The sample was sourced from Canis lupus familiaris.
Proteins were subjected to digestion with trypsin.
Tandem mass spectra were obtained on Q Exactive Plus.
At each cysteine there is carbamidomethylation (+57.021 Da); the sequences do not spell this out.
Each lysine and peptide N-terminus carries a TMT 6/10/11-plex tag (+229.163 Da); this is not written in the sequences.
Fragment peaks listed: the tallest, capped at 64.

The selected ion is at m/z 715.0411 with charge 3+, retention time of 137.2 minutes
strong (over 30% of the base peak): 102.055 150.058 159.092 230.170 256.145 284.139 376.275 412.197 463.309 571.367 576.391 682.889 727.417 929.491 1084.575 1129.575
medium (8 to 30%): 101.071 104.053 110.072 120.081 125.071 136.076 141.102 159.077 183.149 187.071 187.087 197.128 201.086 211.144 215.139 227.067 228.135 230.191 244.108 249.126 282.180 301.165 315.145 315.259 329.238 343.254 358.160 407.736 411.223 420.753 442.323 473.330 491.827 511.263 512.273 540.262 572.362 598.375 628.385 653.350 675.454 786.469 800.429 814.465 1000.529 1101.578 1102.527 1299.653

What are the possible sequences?
IVEGWDAEIGLAPWQVM
Chance of being right: 99%
Could also be: none

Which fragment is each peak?
101.07 Imm-Q | 102.06 Imm-E | 104.05 Imm-M | 150.06 y1 | 159.09 Imm-W | 230.17 tag ion | 249.13 y2 | 282.18 internal-LAP | 315.26 a1 | 343.25 b1 | 412.20 internal-PWQ | 442.32 b2 | 511.26 internal-PWQV | 571.37 b3 | 628.39 b4 | 786.47 a5 | 814.47 b5 | 929.49 b6 | 1000.53 b7 | 1101.58 a8 | 1129.58 b8

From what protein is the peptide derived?
Prothrombin (F2, A0A8C0SEK6), residues 363 to 379.

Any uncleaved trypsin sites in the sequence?
Zero missed sites.

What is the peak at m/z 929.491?
The signal at m/z 929.491 corresponds to b6, namely the first 6 residues (IVEGWD), charge 1+.